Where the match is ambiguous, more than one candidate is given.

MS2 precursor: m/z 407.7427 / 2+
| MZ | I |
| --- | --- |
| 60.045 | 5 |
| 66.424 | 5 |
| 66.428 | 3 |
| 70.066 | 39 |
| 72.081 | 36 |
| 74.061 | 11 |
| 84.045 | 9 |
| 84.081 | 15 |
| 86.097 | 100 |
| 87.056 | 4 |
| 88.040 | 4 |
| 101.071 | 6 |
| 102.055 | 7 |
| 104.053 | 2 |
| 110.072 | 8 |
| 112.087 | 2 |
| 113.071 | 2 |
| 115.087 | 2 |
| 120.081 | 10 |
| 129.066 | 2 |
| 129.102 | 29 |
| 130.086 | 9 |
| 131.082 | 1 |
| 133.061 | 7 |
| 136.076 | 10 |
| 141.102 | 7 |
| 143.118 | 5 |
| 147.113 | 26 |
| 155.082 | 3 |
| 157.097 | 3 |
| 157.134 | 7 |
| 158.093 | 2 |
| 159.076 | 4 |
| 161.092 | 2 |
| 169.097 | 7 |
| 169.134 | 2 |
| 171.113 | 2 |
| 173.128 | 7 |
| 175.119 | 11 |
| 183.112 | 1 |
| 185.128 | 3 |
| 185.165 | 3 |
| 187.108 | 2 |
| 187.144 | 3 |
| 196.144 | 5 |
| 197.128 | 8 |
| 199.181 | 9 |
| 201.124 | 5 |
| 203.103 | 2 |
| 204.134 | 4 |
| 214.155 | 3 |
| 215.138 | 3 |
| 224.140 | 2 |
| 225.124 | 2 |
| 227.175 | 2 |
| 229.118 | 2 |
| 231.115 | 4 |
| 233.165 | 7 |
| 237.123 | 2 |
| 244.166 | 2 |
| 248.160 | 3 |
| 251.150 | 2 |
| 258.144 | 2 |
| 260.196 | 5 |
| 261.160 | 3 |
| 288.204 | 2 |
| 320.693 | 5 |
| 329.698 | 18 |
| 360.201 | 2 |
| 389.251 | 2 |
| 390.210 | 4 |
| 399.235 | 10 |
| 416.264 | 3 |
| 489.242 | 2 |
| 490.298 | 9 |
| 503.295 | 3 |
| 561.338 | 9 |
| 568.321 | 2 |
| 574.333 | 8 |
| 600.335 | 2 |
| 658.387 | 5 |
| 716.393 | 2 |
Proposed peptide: GVPATTLR (very high)
Calculated mass: 813.4709 Da; Bond coverage: 6 of 7; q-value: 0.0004; From protein: Kinase, CMGC CDK (GL50803_0015397, A8B8J3); Residues: 47-54; Organism: Giardia intestinalis; Precursor neutral mass: 813.471 Da; Order not shown by the fragments: G1-V2
Assigned peaks: Imm-L/I at 86.097, Imm-P at 70.066, Imm-V at 72.081, a2 at 129.102, y6^2 at 329.698, Imm-T at 74.061, y1 at 175.119, y4 at 490.298, y5 at 561.338, int. VP at 197.128, int. PA at 169.097, int. PA-CO at 141.102, y6 at 658.387, y6-H2O^2 at 320.693, int. TL-CO at 187.144, b2 at 157.097, int. TL at 215.138, y2 at 288.204, Imm-R-NH3 at 112.087, y3 at 389.251, y1-NH3 at 158.093, int. VP-CO at 169.134, int. TT at 203.103

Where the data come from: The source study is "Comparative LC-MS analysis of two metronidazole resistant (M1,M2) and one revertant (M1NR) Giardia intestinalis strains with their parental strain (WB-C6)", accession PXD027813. Sample source (organism): Giardia lamblia ATCC 50803. Sample conditions: material: trophozoite cells; medium: TYI-S-33; strain: WB-C6; genotype: parental, metronidazole sensitive. Enzyme: trypsin. Note that the data were acquired on Q Exactive Plus with HCD fragmentation.